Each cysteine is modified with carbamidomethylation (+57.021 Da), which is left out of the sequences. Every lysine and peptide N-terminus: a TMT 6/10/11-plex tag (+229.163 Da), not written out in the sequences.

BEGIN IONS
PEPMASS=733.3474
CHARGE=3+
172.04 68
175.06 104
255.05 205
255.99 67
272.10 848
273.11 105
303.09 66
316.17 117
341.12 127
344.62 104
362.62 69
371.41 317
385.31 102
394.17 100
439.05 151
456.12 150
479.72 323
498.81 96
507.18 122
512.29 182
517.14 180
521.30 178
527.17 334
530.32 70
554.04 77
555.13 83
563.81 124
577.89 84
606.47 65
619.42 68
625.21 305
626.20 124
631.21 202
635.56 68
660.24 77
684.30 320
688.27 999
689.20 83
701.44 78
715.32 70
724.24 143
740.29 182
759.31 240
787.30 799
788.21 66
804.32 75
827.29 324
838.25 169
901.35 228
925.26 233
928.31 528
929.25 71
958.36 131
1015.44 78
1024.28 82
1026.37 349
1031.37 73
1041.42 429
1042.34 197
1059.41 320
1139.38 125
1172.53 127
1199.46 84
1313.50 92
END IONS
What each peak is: 175.06 -> y1; 255.05 -> y2-NH3; 272.10 -> y2; 316.17 -> b4++; 341.12 -> y3-H3PO4; 344.62 -> b5++; 362.62 -> y6++; 394.17 -> b6++; 439.05 -> y3; 456.12 -> y4-H3PO4; 479.72 -> b8++; 517.14 -> b3; 521.30 -> y10-H3PO4++ or b9-H2O++; 527.17 -> y5-H3PO4; 530.32 -> b9++; 554.04 -> y4; 577.89 -> b10-H2O++; 625.21 -> y5; 631.21 -> b4; 660.24 -> a5; 688.27 -> b5; 689.20 -> b5 13C; 724.24 -> y6; 740.29 -> y7-H3PO4; 759.31 -> a6; 787.30 -> b6 or b14++; 827.29 -> y8-H3PO4; 838.25 -> y7; 901.35 -> b7; 925.26 -> y8; 928.31 -> y9-H3PO4; 929.25 -> y9-H3PO4 13C; 958.36 -> b8; 1026.37 -> y9; 1041.42 -> b9-H2O or y10-H3PO4; 1059.41 -> b9; 1139.38 -> y10; 1172.53 -> b10; 1199.46 -> y12-H3PO4; 1313.50 -> y13-H3PO4
Sequence: GTENGVNGTLTSNVADS[Phospho]PR
Probability correct: 99%
Lower-ranked matches: none in contention
Modified residues: phosphorylation on S17
Chemical formula: C83[13C]4H146N26[15N]O37P
Error: -0.5 ppm
Bond coverage: 16 of 18
Protein: Translocating chain-associated membrane protein 1 (TRAM1, Q15629)
Location: 349-367
Protein's organism: Homo sapiens
Neutral mass: 2197.020 Da

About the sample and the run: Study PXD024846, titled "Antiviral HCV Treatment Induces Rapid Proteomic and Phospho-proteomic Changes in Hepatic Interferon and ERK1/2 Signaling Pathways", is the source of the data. Sample from Homo sapiens. Sample conditions: material: liver biopsy; clinical group: chronic hepatitis C virus infection; treatment: before and after direct-acting antiviral therapy mixed in TMT plex. These spectra were measured on Orbitrap Fusion. Fragments were measured at unit resolution, so match them within 0.5 m/z.